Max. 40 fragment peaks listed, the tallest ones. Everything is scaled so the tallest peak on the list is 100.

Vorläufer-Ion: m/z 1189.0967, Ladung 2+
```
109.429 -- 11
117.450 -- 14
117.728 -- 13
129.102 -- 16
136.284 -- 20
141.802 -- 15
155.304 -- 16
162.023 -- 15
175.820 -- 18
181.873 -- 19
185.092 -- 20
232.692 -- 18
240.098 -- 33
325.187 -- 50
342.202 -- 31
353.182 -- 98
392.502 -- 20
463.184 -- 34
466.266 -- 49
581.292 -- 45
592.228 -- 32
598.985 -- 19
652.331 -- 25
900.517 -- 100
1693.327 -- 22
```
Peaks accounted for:
240.098,b2
353.182,b3
466.266,b4
581.292,b5
652.331,b6
129.102,y1-18
325.187,a3
342.202,int. IID
Sequence: [Gln->pyro-Glu]-QQIIDAIGQM[Oxidation]GIIEHAQENAAK
Estimated confidence: 0.60
Lower-ranked matches: none close

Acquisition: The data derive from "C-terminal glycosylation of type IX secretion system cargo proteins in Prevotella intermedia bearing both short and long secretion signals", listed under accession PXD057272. This one is from Prevotella intermedia ATCC 25611 = DSM 20706. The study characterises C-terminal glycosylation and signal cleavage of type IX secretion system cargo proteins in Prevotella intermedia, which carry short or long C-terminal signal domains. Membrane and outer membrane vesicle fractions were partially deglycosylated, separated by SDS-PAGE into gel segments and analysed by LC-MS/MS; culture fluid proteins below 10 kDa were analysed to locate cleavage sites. Conditions of this sample: strain: ATCC 25611; medium: brain-heart infusion and tryptic soy broth with hemin, vitamin K and cysteine; time: 24 h growth. The digesting enzyme was trypsin. For these measurements the instrument was Orbitrap Fusion Lumos.